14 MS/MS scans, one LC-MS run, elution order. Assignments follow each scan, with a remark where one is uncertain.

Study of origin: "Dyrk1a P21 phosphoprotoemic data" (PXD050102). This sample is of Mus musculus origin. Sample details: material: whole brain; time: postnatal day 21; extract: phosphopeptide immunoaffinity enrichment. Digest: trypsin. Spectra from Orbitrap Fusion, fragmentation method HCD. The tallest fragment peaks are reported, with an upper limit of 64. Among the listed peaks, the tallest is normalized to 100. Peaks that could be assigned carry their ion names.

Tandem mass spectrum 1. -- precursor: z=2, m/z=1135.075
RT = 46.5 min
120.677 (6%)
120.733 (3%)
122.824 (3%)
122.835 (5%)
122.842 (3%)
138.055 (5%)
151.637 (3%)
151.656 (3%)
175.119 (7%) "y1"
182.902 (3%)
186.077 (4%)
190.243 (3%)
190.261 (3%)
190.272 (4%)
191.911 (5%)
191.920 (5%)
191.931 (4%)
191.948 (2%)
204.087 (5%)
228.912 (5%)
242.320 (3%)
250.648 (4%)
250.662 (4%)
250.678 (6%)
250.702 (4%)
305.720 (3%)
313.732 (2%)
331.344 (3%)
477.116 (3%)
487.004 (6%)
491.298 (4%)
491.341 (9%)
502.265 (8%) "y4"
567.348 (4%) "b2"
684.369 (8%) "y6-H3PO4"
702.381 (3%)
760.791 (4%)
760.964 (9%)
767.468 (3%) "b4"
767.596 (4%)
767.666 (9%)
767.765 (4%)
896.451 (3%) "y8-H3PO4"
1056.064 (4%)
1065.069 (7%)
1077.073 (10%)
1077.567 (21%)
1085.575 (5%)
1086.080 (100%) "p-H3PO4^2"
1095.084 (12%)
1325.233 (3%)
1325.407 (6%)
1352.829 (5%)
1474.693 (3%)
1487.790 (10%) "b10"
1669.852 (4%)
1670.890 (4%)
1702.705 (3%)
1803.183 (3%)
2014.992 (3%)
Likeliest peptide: [+304.2071]-YVLSSQHRPDIS[+79.9663]PTER
Assignment confidence: 90%
PTMs: a TMTpro tag on the N-terminus and phosphorylation on S12 | Theoretical neutral mass: 2268.1225 Da | Bonds covered: 5 of 15 | From protein: Afadin (Afdn, Q9QZQ1) | Precursor neutral mass: 2268.135 Da | Order taken from the database: Y1-V2, L3-S4, S5-D10, I11-S12, P13-E15

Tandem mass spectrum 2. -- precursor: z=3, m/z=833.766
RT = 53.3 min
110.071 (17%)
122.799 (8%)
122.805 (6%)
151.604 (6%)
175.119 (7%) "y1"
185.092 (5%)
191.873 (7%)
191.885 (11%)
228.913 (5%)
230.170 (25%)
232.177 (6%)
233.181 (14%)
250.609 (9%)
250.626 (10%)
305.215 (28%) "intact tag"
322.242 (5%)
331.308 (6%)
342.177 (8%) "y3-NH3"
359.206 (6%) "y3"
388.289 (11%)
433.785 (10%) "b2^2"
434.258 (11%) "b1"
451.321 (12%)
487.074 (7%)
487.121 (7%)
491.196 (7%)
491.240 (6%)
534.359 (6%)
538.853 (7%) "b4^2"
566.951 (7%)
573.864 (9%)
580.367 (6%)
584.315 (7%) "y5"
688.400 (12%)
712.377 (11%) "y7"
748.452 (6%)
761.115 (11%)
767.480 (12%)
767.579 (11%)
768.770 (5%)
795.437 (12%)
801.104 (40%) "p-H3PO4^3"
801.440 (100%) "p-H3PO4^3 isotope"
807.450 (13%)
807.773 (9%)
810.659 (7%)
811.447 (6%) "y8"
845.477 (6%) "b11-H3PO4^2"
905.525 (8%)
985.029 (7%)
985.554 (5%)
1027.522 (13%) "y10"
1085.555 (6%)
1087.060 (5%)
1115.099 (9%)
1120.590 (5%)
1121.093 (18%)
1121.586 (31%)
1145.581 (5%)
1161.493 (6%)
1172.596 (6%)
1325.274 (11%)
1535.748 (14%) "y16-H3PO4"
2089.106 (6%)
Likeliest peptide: [+304.2071]-EK[+304.2071]PLS[+79.9663]GGDSEVGAPQPSR
Assignment confidence: 98%
PTMs: a TMTpro tag on the N-terminus, a TMTpro tag on K2 and phosphorylation on S5 | Theoretical neutral mass: 2498.2663 Da | Bonds covered: 9 of 17 | From protein: Protein bassoon (Bsn, O88737) | Precursor neutral mass: 2498.276 Da | Order taken from the database: P3-L4, S5-D8, S9-E10, G12-A13, P14-Q15, P16-S17

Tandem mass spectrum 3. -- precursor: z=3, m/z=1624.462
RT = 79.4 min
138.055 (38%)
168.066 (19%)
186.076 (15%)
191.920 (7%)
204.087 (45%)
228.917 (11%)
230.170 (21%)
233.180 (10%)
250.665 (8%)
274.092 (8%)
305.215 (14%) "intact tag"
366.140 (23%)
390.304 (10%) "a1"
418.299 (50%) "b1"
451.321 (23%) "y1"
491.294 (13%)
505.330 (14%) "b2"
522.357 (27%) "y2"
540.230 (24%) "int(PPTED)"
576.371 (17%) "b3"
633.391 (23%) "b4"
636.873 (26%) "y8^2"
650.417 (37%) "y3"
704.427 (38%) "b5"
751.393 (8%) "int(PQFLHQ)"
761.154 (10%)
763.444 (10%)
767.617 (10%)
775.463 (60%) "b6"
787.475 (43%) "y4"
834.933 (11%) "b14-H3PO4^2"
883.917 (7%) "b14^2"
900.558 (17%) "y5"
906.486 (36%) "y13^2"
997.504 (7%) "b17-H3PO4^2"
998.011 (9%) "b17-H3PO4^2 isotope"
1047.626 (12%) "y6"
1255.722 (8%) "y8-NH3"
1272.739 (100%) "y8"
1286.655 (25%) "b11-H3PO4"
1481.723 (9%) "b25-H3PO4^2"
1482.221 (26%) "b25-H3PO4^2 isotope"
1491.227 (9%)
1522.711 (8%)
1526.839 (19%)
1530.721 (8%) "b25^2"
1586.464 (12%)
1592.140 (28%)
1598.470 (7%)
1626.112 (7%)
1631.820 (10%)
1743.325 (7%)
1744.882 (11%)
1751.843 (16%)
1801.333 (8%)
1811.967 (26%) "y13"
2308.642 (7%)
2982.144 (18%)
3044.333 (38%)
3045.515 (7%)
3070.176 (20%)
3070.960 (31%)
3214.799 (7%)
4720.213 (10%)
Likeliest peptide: [+304.2071]-LSAGAAPSEES[+79.9663]PERPVEPTEEQQQQPPTEDPQFLHQAK[+304.2071]
Assignment confidence: 55%
Not ruled out: [+304.2071]-LSAGAAPS[+79.9663]EESPERPVEPTEEQQQQPPTEDPQFLHQAK[+304.2071] (confidence 35%)
From protein: Synapse-associated protein 1 (Syap1, Q9D5V6) | Precursor neutral mass: 4870.364 Da

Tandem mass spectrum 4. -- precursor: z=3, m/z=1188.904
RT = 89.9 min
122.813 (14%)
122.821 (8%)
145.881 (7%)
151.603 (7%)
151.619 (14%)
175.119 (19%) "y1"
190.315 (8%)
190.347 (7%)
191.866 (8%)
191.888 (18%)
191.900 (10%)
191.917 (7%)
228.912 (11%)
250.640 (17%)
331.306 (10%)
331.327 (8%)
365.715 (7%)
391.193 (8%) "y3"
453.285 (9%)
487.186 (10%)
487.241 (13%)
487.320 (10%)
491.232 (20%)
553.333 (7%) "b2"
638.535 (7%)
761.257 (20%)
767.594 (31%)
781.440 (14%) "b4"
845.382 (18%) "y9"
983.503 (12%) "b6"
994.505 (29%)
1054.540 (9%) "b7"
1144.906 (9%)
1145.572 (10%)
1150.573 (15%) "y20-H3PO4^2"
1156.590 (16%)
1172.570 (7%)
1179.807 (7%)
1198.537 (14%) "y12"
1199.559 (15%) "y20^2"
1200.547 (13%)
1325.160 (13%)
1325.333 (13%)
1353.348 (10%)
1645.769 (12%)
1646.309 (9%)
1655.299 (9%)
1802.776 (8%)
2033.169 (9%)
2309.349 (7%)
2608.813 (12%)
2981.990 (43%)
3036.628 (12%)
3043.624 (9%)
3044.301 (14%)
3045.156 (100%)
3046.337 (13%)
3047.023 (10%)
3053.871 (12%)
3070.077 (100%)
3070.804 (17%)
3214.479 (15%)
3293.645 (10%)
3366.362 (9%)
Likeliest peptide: [+304.2071]-FTIDSDAISASS[+79.9663]PEK[+304.2071]EPQQPAGGGDTDR
Assignment confidence: 40%
Not ruled out: [+304.2071]-FTIDSDAIS[+79.9663]ASSPEK[+304.2071]EPQQPAGGGDTDR (confidence 30%); [+304.2071]-FTIDSDAISAS[+79.9663]SPEK[+304.2071]EPQQPAGGGDTDR (confidence 15%)
From protein: Rho guanine nucleotide exchange factor TIAM1 (Tiam1, Q60610) | Precursor neutral mass: 3563.690 Da

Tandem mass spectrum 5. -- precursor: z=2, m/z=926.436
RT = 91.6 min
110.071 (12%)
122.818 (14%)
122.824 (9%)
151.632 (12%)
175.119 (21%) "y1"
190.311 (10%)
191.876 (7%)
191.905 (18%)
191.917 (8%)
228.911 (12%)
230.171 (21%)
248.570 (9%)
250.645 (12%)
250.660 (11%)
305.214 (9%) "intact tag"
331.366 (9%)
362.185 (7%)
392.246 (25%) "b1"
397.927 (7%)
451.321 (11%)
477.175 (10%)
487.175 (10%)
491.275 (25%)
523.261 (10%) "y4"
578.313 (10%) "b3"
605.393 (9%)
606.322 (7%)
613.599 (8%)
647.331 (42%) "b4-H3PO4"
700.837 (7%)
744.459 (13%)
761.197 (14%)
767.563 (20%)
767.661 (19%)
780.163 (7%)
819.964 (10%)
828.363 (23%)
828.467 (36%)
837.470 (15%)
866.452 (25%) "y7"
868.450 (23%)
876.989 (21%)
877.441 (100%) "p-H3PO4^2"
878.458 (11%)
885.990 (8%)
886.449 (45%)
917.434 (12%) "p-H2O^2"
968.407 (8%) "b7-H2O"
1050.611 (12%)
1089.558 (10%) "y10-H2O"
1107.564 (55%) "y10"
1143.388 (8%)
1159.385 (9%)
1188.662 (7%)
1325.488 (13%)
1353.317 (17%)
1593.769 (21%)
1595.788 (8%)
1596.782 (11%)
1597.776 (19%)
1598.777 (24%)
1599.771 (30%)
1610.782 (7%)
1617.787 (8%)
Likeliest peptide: [+304.2071]-SGES[+79.9663]PGSPFVSNFR
Assignment confidence: 90%
PTMs: a TMTpro tag on the N-terminus and phosphorylation on S4 | Theoretical neutral mass: 1850.8525 Da | Bonds covered: 6 of 13 | Precursor neutral mass: 1850.857 Da | Order taken from the database: G2-E3, P5-S7, P8-V10, S11-F13

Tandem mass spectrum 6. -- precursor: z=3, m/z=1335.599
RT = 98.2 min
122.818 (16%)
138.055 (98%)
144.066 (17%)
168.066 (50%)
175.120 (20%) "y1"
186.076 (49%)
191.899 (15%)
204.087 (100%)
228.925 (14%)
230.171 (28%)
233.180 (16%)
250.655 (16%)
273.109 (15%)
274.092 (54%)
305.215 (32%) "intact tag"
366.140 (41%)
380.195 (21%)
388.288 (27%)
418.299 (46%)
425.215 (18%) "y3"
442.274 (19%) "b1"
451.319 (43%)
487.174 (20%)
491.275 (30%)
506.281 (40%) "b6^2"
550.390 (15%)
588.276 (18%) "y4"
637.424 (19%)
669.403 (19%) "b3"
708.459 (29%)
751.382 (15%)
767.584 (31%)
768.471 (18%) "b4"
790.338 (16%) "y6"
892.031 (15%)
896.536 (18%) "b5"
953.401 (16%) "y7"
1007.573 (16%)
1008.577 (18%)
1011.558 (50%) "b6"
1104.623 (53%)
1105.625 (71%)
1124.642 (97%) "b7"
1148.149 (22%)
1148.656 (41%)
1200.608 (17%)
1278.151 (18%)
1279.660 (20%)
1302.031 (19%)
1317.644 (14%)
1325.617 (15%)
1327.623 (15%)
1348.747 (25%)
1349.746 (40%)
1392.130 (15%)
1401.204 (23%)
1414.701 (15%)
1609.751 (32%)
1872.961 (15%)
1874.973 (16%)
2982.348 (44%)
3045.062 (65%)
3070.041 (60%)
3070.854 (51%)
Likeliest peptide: [+304.2071]-HQVVQDLPPANT[+79.9663]FVGTGDTTSTGSEQYSDYSYR
Assignment confidence: 20%
Not ruled out: [+304.2071]-HQVVQDLPPANTFVGTGDTTSTGS[+79.9663]EQYSDYSYR (confidence 15%); [+304.2071]-HQVVQDLPPANTFVGTGDTTS[+79.9663]TGSEQYSDYSYR (confidence 15%); [+304.2071]-HQVVQDLPPANTFVGT[+79.9663]GDTTSTGSEQYSDYSYR (confidence 10%)
Precursor neutral mass: 4003.775 Da

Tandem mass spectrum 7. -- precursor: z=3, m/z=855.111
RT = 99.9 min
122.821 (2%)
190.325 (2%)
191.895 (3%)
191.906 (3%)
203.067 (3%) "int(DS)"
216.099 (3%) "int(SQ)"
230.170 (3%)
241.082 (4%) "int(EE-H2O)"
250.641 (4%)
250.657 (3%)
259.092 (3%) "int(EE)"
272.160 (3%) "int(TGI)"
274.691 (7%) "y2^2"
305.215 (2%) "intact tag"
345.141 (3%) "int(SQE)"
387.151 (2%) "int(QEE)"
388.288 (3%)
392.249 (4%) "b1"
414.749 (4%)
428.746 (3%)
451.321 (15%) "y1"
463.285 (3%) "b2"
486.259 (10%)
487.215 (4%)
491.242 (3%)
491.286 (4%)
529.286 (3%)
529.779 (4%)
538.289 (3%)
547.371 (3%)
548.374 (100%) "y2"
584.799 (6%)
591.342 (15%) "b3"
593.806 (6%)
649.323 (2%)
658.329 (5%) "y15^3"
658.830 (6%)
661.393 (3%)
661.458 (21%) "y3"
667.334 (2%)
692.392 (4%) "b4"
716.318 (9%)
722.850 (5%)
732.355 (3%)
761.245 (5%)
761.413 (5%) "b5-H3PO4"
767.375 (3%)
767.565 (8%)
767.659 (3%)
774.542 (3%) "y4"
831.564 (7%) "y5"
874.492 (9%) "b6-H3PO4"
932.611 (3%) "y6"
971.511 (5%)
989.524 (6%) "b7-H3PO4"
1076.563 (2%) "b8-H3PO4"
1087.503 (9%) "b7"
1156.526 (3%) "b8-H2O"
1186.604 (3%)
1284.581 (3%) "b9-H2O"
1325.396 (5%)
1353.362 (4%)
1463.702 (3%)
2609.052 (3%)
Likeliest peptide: [+304.2071]-SAQTS[+79.9663]LDSQEEATGILPK[+304.2071]
Assignment confidence: 98%
PTMs: a TMTpro tag on the N-terminus, phosphorylation on S5 and a TMTpro tag on K18 | Theoretical neutral mass: 2562.3075 Da | Bonds covered: 11 of 17 | Precursor neutral mass: 2562.311 Da | Order taken from the database: S5-D7, S8-A12

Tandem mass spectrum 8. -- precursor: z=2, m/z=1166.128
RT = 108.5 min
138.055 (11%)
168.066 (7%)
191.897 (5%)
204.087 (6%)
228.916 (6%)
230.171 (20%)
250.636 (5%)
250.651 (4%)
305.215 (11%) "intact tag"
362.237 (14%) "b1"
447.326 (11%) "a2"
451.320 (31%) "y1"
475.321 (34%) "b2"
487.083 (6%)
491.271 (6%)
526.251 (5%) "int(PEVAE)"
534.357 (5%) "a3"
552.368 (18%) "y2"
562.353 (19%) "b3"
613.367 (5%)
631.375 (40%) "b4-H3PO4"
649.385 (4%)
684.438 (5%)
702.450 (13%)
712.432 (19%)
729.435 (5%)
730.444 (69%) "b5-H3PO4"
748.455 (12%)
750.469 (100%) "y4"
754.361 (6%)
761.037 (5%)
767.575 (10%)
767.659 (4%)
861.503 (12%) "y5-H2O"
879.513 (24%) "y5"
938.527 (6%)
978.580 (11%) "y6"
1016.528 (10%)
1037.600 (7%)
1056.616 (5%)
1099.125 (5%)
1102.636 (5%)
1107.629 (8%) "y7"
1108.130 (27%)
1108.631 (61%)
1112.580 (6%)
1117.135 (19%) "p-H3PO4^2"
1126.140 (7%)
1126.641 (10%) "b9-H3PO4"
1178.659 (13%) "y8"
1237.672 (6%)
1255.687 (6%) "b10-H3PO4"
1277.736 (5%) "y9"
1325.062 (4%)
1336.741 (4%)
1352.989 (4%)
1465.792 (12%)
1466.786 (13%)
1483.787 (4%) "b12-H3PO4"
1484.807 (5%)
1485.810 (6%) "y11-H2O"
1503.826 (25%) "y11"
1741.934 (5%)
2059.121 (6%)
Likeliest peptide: [+304.2071]-GLSS[+79.9663]VPEVAEVEPTTK[+304.2071]
Assignment confidence: 99%
PTMs: a TMTpro tag on the N-terminus, phosphorylation on S4 and a TMTpro tag on K16 | Theoretical neutral mass: 2330.2268 Da | Bonds covered: 12 of 15 | From protein: Microtubule-associated protein 2 (Map2, P20357) | Precursor neutral mass: 2330.241 Da | Order taken from the database: S4-V5, P6-E7, P13-T14

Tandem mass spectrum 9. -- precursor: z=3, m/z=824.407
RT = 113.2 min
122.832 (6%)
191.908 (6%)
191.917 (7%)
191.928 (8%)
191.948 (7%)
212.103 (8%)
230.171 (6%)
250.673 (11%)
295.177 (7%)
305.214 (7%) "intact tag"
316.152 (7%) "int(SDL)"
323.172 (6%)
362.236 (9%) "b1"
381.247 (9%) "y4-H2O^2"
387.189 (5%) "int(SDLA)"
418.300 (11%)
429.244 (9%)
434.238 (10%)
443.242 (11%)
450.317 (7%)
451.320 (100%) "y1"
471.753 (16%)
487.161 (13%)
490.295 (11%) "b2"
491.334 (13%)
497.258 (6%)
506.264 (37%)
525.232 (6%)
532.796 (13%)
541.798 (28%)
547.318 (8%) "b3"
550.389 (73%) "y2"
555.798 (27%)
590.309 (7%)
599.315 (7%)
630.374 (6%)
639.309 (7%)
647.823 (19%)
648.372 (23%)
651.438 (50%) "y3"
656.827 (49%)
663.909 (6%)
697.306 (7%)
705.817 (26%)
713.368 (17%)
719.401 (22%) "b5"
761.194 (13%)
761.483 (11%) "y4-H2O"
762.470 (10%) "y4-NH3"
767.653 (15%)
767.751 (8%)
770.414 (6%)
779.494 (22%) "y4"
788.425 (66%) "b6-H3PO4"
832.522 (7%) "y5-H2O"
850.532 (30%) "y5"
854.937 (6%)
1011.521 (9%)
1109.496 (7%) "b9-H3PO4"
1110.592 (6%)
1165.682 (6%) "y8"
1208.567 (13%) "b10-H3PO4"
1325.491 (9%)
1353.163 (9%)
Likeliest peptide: [+304.2071]-GQGTAS[+79.9663]PGS[+79.9663]VSDLAQTVK[+304.2071]
Assignment confidence: 95%
PTMs: a TMTpro tag on the N-terminus, phosphorylation on S6, phosphorylation on S9 and a TMTpro tag on K18 | Theoretical neutral mass: 2470.2003 Da | Bonds covered: 10 of 17 | From protein: Adenylate cyclase type 9 (Adcy9, P51830) | Precursor neutral mass: 2470.199 Da | Order taken from the database: T4-A5, S6-V10, S11-L13

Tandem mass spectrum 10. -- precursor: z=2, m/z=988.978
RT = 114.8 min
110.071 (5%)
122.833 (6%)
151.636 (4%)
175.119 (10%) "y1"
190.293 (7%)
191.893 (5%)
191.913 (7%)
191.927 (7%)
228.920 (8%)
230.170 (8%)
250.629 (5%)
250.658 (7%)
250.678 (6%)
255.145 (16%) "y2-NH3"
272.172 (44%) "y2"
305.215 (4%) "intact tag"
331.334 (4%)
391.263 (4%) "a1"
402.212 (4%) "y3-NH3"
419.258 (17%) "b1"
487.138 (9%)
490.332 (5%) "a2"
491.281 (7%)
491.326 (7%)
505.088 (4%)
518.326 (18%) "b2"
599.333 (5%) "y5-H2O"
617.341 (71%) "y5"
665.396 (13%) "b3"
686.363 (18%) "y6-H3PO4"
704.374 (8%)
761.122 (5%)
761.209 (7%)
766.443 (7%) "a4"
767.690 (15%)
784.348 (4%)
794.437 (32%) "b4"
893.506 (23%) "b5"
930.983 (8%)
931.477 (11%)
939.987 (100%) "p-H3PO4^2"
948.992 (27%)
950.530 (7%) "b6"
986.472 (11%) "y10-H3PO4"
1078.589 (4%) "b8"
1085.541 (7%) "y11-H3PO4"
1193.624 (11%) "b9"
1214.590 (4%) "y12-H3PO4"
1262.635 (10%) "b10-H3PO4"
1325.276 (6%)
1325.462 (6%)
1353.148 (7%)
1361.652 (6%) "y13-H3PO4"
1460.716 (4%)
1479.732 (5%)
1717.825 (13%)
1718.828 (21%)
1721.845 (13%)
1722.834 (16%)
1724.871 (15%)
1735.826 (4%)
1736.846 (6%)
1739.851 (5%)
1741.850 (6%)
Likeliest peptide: [+304.2071]-NVFEVGAGDS[+79.9663]PTFPR
Assignment confidence: 99%
PTMs: a TMTpro tag on the N-terminus and phosphorylation on S10 | Theoretical neutral mass: 1975.9365 Da | Bonds covered: 11 of 14 | From protein: Mitogen-activated protein kinase kinase kinase 11 (Map3k11, Q80XI6) | Precursor neutral mass: 1975.941 Da | Order taken from the database: A7-G8, P11-F13

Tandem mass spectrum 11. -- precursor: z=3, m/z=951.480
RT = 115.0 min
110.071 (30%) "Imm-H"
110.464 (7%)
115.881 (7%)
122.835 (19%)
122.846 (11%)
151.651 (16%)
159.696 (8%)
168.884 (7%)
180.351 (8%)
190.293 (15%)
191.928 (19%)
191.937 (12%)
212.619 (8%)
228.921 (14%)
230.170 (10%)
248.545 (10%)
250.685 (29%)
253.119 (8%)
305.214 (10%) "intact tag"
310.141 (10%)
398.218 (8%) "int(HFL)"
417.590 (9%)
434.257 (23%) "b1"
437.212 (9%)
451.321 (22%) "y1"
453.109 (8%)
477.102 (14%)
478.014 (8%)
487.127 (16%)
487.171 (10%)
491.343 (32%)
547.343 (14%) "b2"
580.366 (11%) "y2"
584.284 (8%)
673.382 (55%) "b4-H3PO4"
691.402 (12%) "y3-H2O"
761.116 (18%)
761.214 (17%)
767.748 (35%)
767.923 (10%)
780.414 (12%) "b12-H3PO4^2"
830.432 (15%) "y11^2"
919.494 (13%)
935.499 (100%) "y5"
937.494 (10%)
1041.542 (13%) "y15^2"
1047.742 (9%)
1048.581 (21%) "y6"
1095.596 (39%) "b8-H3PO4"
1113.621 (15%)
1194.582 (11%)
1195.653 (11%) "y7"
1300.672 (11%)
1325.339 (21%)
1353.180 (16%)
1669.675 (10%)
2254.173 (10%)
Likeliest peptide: [+304.2071]-EIGS[+79.9663]PPLDPTEHFLPEEEK[+304.2071]
Assignment confidence: 99%
PTMs: a TMTpro tag on the N-terminus, phosphorylation on S4 and a TMTpro tag on K19 | Theoretical neutral mass: 2851.4178 Da | Bonds covered: 9 of 18 | From protein: KIF-binding protein (Kifbp, Q6ZPU9) | Precursor neutral mass: 2851.418 Da | Order taken from the database: G3-S4, P5-D8, P9-H12, P15-E17

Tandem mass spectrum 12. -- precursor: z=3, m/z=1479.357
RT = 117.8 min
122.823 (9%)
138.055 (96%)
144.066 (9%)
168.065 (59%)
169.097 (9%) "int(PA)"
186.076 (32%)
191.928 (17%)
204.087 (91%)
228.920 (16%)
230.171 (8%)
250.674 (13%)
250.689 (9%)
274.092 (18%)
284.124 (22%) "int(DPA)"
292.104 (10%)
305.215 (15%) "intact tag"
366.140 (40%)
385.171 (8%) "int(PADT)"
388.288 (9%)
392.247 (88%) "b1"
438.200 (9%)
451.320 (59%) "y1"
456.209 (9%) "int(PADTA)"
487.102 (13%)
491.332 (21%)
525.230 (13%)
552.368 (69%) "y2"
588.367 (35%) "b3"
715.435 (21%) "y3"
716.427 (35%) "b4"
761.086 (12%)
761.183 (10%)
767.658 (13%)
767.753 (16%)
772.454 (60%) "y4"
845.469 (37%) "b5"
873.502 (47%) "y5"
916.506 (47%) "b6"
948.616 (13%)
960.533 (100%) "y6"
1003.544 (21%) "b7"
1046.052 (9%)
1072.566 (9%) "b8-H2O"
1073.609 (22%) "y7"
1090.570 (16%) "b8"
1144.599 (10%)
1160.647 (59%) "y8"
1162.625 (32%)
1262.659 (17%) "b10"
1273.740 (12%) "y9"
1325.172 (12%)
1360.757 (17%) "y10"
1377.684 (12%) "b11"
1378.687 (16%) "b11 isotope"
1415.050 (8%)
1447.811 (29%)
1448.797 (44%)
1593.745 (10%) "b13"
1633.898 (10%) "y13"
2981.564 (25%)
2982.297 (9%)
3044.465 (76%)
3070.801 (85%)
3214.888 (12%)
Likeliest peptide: [+304.2071]-SPVQEASSATDTDTNS[+79.9663]QEDPADTASVSSLSLSTGYTK[+304.2071]
Assignment confidence: 50%
Not ruled out: [+304.2071]-SPVQEASSATDTDT[+79.9663]NSQEDPADTASVSSLSLSTGYTK[+304.2071] (confidence 20%); [+304.2071]-SPVQEASSATDTDTNSQEDPADT[+79.9663]ASVSSLSLSTGYTK[+304.2071] (confidence 15%); [+304.2071]-SPVQEASSATDTDTNSQEDPADTAS[+79.9663]VSSLSLSTGYTK[+304.2071] (confidence 5%)
From protein: Protein FAM91A1 (Fam91a1, Q3UVG3) | Precursor neutral mass: 4435.049 Da

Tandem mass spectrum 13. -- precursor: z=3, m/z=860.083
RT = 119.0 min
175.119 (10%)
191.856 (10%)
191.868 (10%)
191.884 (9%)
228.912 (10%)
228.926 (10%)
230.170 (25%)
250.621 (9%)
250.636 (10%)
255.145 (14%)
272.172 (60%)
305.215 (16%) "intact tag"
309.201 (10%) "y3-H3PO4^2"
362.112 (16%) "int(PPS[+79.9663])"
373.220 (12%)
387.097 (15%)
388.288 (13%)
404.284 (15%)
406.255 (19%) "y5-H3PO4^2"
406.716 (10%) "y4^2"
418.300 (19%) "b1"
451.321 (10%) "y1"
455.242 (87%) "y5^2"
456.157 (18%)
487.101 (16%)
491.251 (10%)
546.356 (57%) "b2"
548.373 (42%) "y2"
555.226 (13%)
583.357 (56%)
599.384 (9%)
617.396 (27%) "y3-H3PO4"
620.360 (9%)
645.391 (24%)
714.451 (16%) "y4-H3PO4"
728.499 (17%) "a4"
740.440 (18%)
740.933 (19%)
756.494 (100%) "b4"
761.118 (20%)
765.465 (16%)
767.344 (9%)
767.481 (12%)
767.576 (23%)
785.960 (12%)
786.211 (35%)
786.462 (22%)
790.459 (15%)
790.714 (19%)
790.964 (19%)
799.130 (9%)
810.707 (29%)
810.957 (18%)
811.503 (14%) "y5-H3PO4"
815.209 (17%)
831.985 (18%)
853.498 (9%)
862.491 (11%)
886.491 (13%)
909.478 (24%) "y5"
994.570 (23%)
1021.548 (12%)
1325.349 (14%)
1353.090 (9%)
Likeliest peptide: [+304.2071]-LQPLPSC[+57.0215]EVC[+57.0215]T[+79.9663]PPS[+79.9663]PK[+304.2071]
Assignment confidence: 65%
Not ruled out: [+304.2071]-LQPLPS[+79.9663]C[+57.0215]EVC[+57.0215]TPPS[+79.9663]PK[+304.2071] (confidence 35%)
From protein: Regulator of G-protein signaling 19 (Rgs19, Q9CX84) | Precursor neutral mass: 2577.227 Da

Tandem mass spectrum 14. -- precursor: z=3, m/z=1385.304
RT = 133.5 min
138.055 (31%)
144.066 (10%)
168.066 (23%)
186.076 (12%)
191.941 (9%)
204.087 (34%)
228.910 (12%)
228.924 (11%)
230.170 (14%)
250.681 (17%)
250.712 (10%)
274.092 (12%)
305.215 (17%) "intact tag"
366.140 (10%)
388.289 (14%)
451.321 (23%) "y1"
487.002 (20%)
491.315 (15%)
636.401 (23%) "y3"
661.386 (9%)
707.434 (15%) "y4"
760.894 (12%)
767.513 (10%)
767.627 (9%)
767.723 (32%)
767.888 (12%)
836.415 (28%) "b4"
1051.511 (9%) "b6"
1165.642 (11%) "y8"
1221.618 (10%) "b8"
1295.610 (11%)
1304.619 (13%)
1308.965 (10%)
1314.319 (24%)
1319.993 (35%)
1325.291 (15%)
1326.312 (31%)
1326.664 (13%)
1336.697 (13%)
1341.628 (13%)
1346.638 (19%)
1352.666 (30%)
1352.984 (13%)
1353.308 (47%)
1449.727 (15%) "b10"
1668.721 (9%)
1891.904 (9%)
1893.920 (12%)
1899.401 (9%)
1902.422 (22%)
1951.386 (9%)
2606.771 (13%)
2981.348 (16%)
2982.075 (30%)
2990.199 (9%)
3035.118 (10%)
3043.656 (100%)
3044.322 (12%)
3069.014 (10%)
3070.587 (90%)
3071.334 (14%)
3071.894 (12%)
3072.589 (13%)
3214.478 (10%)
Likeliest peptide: [+42.0106]-MDK[+304.2071]DSQGLLDSSLMASGTAS[+79.9663]RS[+79.9663]EDEESLAGQK[+304.2071]
Assignment confidence: 10%
Not ruled out: [+42.0106]-MDK[+304.2071]DSQGLLDSS[+79.9663]LMAS[+79.9663]GTASRSEDEESLAGQK[+304.2071] (confidence 10%); [+42.0106]-MDK[+304.2071]DSQGLLDSSLMAS[+79.9663]GTASRS[+79.9663]EDEESLAGQK[+304.2071] (confidence 10%); [+42.0106]-MDK[+304.2071]DSQGLLDSSLMAS[+79.9663]GTAS[+79.9663]RSEDEESLAGQK[+304.2071] (confidence 5%)
Precursor neutral mass: 4152.890 Da